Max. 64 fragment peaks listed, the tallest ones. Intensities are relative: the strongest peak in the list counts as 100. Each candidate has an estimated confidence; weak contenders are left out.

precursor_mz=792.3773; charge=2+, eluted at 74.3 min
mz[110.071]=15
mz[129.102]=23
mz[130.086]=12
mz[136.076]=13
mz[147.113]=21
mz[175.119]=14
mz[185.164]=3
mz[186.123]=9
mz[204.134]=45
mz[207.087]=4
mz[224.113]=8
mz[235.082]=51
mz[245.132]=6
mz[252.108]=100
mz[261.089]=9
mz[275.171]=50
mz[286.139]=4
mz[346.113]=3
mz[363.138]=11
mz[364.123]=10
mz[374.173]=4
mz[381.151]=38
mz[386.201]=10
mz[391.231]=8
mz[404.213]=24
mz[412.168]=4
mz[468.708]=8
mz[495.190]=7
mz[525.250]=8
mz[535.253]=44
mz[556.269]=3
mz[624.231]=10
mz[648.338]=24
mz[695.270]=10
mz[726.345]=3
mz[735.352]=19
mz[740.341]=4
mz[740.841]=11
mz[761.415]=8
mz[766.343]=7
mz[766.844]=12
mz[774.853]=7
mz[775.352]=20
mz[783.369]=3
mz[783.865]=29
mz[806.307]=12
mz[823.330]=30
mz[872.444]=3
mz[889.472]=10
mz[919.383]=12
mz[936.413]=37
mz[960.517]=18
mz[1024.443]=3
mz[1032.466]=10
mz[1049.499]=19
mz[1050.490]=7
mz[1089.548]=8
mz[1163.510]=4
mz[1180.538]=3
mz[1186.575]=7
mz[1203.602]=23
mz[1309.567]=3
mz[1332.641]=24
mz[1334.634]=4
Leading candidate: NHENEAQIIMEAGK
Assignment confidence: 99%
Chemical formula: C65H106N20O24S
Precursor mass error: -0.6 ppm
Intensity explained: 87%
Bond coverage: 13 of 13
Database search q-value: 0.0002
Measured neutral mass: 1582.740 Da
Peak identities:
mz[110.071]=15 (imm H)
mz[129.102]=23 (y(1)-H2O)
mz[130.086]=12 (y(1)-NH3)
mz[136.076]=13 (none)
mz[147.113]=21 (y(1))
mz[175.119]=14 (none)
mz[185.164]=3 (none)
mz[186.123]=9 (y(2)-H2O)
mz[204.134]=45 (y(2))
mz[207.087]=4 (none)
mz[224.113]=8 (a(2))
mz[235.082]=51 (b(2)-NH3)
mz[245.132]=6 (internal IM)
mz[252.108]=100 (b(2))
mz[261.089]=9 (internal ME)
mz[275.171]=50 (y(3))
mz[286.139]=4 (none)
mz[346.113]=3 (none)
mz[363.138]=11 (b(3)-H2O)
mz[364.123]=10 (b(3)-NH3)
mz[374.173]=4 (internal IME)
mz[381.151]=38 (b(3))
mz[386.201]=10 (y(4)-H2O)
mz[391.231]=8 (none)
mz[404.213]=24 (y(4))
mz[412.168]=4 (b(7)++)
mz[468.708]=8 (b(8)++)
mz[495.190]=7 (b(4))
mz[525.250]=8 (b(9)++)
mz[535.253]=44 (y(5))
mz[556.269]=3 (none)
mz[624.231]=10 (b(5))
mz[648.338]=24 (y(6))
mz[695.270]=10 (b(6))
mz[726.345]=3 (y(13)-H2O++)
mz[735.352]=19 (y(13)++)
mz[740.341]=4 (none)
mz[740.841]=11 (none)
mz[761.415]=8 (y(7))
mz[766.343]=7 (none)
mz[766.844]=12 (none)
mz[774.853]=7 (none)
mz[775.352]=20 (none)
mz[783.369]=3 (p-H2O++)
mz[783.865]=29 (p-NH3++)
mz[806.307]=12 (b(7)-NH3)
mz[823.330]=30 (b(7))
mz[872.444]=3 (y(8)-NH3)
mz[889.472]=10 (y(8))
mz[919.383]=12 (b(8)-NH3)
mz[936.413]=37 (b(8))
mz[960.517]=18 (y(9))
mz[1024.443]=3 (none)
mz[1032.466]=10 (b(9)-NH3)
mz[1049.499]=19 (b(9))
mz[1050.490]=7 (none)
mz[1089.548]=8 (y(10))
mz[1163.510]=4 (b(10)-NH3)
mz[1180.538]=3 (b(10))
mz[1186.575]=7 (y(11)-NH3)
mz[1203.602]=23 (y(11))
mz[1309.567]=3 (b(11))
mz[1332.641]=24 (y(12))
mz[1334.634]=4 (none)

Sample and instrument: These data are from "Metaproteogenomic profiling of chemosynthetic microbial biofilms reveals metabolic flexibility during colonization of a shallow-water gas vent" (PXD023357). Sample details: organism: microbial mat metagenome (Epsilon- and Gammaproteobacteria); material: filamentous microbial biofilm; setting: shallow-water marine gas vent, about 3 m depth; extract: total protein, Laemmli buffer and urea, in-gel trypsin digest; method: label-free nanoLC-MS/MS, C18, Q Exactive HF, data-dependent acquisition. Peptides were generated by digestion with trypsin.